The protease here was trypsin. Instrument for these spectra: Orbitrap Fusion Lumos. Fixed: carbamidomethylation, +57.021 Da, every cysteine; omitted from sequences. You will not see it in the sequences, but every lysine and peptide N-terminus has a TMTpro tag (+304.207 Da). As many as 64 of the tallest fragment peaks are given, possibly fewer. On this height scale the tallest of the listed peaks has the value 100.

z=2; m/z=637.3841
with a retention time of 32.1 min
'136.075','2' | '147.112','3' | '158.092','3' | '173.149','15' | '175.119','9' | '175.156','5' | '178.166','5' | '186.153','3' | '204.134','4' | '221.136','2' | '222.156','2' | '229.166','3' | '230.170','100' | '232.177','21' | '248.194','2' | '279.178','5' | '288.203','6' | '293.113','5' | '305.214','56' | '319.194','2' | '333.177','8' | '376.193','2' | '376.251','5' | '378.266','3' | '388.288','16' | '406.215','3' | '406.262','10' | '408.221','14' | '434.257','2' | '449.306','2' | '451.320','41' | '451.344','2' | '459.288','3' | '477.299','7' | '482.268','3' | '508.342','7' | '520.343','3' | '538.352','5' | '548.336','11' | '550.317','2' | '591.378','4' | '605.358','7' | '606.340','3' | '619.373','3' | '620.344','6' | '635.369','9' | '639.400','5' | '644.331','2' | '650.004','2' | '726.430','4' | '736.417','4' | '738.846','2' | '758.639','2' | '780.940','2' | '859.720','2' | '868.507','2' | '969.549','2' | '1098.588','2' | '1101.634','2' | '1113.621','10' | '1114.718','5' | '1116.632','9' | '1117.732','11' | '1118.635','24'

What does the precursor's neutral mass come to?
Take the m/z, subtract 1.00728, multiply what remains by 2, and you get 1272.754 Da.

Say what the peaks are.
m/z 305.214: whole tag
m/z 378.266: a1
m/z 406.262: b1
m/z 449.306: a2
m/z 451.320: y1
m/z 459.288: b2-H2O
m/z 477.299: b2
m/z 520.343: a3
m/z 538.352: y2
m/z 548.336: b3
m/z 635.369: b4
m/z 639.400: y3
m/z 726.430: y4
m/z 736.417: b5
m/z 868.507: y6

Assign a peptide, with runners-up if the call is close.
TAASTSK (99%)

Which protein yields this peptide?
Solute carrier family 38 member 10 (Slc38a10, Q5I012), residues 2 to 8.

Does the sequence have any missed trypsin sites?
No site was missed.

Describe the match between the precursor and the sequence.
By calculation the m/z is 637.3840, which means an error of +0.1 ppm.

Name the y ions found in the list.
y1, y2, y3, y4 and y6.